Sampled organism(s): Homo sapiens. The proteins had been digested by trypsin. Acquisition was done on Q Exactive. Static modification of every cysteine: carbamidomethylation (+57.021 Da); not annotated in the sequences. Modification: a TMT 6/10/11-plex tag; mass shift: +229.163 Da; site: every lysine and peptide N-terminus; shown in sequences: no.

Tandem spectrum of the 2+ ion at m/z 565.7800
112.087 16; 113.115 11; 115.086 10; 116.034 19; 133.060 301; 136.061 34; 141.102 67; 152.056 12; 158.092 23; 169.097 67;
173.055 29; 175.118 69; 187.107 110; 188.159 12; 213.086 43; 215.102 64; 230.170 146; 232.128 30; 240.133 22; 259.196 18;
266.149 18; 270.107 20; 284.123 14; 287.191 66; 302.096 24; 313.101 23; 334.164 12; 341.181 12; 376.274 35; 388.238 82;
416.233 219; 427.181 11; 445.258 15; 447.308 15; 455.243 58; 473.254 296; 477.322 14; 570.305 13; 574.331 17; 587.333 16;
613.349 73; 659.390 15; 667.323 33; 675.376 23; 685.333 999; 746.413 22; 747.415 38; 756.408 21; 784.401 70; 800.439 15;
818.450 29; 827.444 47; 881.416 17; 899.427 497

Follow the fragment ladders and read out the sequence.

Precursor m/z 565.7800 at 2+ works out to 1129.545 Da neutral mass.

b ladder (N-terminus first), start = proton (1.007):
b1 287.191: +286.184 = G with the terminal +229.16
b2 416.233: +129.042 = E
b3 473.254: +57.021 = G
b4 570.305: +97.051 = P
b5 685.333: +115.028 = D
b6 784.401: +99.068 = V
b7 899.427: +115.026 = D
Remaining mass between the last b ion and MH+ - H2O: 213.12 = a gap that may be G + R, or N + V (this step gives no order)

Result: GEGPDVD[gap 213.12], incomplete where a mass is shown.

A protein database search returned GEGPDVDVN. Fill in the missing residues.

VN weighs 213.111, for the gap of 213.12.
Whole peptide: calculated 1129.545 Da, measured 1129.545.

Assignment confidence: confident, 99%
Ions assigned:
116.03	y1-NH3
133.06	y1
213.09	int PD
215.10	y2-NH3
230.17	cleaved tag
232.13	y2
259.20	a1
270.11	int GPD
284.12	int EGP
287.19	b1
388.24	a2
416.23	b2
427.18	int PDVD
445.26	a3
455.24	b3-H2O
473.25	b3
570.31	b4
667.32	b5-H2O
685.33	b5
756.41	a6
784.40	b6
881.42	b7-H2O
899.43	b7